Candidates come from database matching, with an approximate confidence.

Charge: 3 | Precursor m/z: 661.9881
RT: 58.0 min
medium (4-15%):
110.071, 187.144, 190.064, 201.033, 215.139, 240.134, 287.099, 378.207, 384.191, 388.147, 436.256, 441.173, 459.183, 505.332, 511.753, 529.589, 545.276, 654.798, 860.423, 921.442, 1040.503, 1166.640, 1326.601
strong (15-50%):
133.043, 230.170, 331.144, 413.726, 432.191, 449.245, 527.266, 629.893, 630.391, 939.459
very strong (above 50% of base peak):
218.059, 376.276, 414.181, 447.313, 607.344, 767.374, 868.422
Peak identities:
133.043	imm(C(cam))
187.144	internal IT-CO
190.064	a2
215.139	internal IT
218.059	b2
230.170	cleaved tag
287.099	internal GGGD
331.144	b3
376.276	y1
384.191	y4 2+
414.181	b4-H2O
432.191	b4
447.313	y2
511.753	y7-H2O 2+
527.266	b5-H2O
545.276	b5
607.344	y3
654.798	y11-H2O 2+
767.374	y4
868.422	y5
921.442	y6-H2O
939.459	y6
1040.503	y7
1326.601	y11
Possible identities:
#1 GC(+57.02)ITIIGGGDTATC(+57.02)C(+57.02)AK(+229.16) (almost certain, 99%)
PTMs: carbamidomethylation on C2, carbamidomethylation on C14, carbamidomethylation on C15 and a TMT 6/10/11-plex tag on K17; Chemical formula: C77[13C]4H139N22[15N]O28S3; Calculated mass: 1982.9427 Da; Matched intensity: 78%; Precursor neutral mass: 1982.942 Da

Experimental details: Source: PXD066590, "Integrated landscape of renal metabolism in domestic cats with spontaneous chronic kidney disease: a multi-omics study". Species of origin: Felis catus. Sample details: material: kidney medulla. Protease for the digest: trypsin. These spectra were measured on Orbitrap Fusion Lumos.